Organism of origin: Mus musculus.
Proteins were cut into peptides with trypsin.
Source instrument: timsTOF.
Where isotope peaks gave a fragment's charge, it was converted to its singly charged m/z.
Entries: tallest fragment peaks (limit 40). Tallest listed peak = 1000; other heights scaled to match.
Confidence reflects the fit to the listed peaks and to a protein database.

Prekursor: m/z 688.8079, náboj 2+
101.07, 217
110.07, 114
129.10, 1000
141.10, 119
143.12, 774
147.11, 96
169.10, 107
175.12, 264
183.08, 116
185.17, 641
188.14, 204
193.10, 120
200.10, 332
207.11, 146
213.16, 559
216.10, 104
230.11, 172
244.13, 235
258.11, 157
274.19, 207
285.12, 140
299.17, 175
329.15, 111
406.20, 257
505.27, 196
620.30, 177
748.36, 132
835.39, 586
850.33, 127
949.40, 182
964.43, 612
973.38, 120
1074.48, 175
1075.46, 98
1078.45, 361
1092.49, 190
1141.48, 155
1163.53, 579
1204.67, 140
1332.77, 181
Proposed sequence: [+57.0215]-LQEVEC[+57.0215]EEQR
Confidence: less likely
Assigned peaks:
143.12 a1
1078.45 y8
175.12 y1
101.07 imm(Q)
949.40 y7
299.17 b2
850.33 y6